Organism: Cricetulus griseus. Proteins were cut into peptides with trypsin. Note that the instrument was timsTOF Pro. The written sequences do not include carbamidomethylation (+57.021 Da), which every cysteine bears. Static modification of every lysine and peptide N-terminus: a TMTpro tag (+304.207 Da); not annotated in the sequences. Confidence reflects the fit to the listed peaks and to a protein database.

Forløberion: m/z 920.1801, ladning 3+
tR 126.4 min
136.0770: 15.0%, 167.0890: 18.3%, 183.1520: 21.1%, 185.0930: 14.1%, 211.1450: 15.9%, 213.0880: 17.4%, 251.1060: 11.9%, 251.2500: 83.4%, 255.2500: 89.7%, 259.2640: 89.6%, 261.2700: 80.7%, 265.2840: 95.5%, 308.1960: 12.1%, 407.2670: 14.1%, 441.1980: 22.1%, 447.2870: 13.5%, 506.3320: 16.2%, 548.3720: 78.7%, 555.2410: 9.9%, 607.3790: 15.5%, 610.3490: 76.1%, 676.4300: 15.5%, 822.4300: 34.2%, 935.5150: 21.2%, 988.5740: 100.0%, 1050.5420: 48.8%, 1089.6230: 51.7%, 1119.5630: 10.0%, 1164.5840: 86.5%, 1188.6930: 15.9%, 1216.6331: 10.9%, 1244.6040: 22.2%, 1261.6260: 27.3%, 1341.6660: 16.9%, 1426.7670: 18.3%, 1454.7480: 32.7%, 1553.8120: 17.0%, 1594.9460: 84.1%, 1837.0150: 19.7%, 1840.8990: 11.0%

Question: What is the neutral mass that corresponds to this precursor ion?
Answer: 2757.518 Da, obtained as 3 × (m/z − 1.00728).

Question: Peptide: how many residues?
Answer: A total of 20 residues.

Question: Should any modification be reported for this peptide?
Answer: Nope.

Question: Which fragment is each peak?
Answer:
548.37 y2
676.43 y3
988.57 y6
1089.62 y7
1188.69 y8
1594.95 y12
447.29 b2
610.35 b3
822.43 b5
935.52 b6
1050.54 b7
1164.58 b8
1261.63 b9
1244.60 b9-NH3
1341.67 b10-NH3
1454.75 b11-NH3
1553.81 b12-NH3
185.09 int(PS)
211.15 int(PL)
213.09 int(PD)
308.20 int(PPL)
407.27 int(PPLV)
441.20 int(PDLD)
506.33 int(PPLVV)
555.24 int(PDLDN)
607.38 int(PPLVVT)
136.08 Imm-Y

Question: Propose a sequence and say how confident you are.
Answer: AAYPDLDNPPLVVTPSQQPK
Est. probability: 0.99

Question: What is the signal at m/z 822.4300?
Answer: Ion b5 is the peak at m/z 822.4300: the first 5 residues (AAYPD), charge 1+.

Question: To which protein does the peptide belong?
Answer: Arginine--tRNA ligase, cytoplasmic (RARS1, P37880), residues 91 to 110.